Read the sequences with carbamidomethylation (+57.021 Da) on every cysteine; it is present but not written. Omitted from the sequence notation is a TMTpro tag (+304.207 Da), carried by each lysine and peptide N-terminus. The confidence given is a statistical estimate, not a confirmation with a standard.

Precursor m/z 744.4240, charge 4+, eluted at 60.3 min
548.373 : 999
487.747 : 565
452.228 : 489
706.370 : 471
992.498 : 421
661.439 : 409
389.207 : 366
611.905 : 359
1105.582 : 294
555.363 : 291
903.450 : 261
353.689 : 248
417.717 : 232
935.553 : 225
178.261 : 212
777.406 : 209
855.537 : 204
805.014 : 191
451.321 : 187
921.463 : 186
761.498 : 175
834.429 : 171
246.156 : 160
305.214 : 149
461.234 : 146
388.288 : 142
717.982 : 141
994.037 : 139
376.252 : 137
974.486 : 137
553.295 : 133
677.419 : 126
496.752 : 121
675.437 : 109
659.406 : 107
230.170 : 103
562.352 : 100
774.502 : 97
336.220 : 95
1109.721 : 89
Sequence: ATNDAGSALCTSSIVIKEPK (prob. 0.99)
Calculated mass: 2973.6627 Da
Intensity explained: 66%
Bond coverage: 17 of 19
Taxon: Mus musculus
Observed mass: 2973.667 Da
Order not shown by the fragments: T2-D4
Labelled peaks:
intact tag: 305.214
b1: 376.252
y1: 451.321
y2: 548.373
y4++: 555.363
int(KE): 562.352
y5++: 611.905
y3-H2O: 659.406
y6++: 661.439
int(IKE): 675.437
y3: 677.419
b4: 706.370
y7++: 717.982
y8++: 761.498
int(VIKE): 774.502
b5: 777.406
y9++: 805.014
b6: 834.429
y10++: 855.537
b7-H2O: 903.450
b7: 921.463
y11++: 935.553
b8-H2O: 974.486
b8: 992.498
b9: 1105.582
y4: 1109.721

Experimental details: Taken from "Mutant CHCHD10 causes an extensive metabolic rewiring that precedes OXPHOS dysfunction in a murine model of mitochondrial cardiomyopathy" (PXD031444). The analysed material came from Mus musculus. Experimental condition: material: heart. The digestion used trypsin. For these measurements the instrument was Orbitrap Fusion Lumos and fragmentation was done by HCD.